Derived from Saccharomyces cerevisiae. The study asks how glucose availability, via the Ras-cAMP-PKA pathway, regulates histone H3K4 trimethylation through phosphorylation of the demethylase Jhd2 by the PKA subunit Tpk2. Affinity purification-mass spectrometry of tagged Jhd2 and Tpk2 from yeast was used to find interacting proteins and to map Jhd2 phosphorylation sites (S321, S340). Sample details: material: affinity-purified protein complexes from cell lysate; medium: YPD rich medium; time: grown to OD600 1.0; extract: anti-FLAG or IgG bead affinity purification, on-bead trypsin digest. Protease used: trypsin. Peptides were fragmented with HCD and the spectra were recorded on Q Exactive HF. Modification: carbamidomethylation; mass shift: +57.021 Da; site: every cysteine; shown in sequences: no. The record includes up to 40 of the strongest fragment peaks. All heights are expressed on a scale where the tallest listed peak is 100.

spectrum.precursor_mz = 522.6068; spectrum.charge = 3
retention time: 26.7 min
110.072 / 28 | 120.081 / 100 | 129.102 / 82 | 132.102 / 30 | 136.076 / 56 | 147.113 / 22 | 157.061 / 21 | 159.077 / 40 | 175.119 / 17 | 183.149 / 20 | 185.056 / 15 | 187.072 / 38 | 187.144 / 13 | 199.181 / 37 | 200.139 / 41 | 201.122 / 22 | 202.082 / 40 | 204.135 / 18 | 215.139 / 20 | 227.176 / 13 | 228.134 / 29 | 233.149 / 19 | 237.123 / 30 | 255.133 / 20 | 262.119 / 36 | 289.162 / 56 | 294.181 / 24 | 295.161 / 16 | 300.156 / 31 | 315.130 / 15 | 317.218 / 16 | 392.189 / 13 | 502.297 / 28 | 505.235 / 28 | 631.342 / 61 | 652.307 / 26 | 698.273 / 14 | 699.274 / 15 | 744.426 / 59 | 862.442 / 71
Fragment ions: F immonium = 120.081, y1+ = 175.119, b2-NH3+ = 185.056, b2+ = 202.082, y2+ = 289.162, y4+ = 505.235, y5+ = 652.307, y7+ = 862.442
Putative IDs:
  SNFNIKPIFTDNR (0.99)
Modifications: none; Theoretical neutral mass: 1564.7998 Da; Intensity explained: 28%; Bond coverage: 6 of 12; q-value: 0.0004; Source protein: Acetyl-CoA carboxylase (ACC1, Q00955); Position in protein: 1306-1318; Taxon: Saccharomyces cerevisiae; Measured neutral mass: 1564.799 Da; Cleavage: one end was not made by the enzyme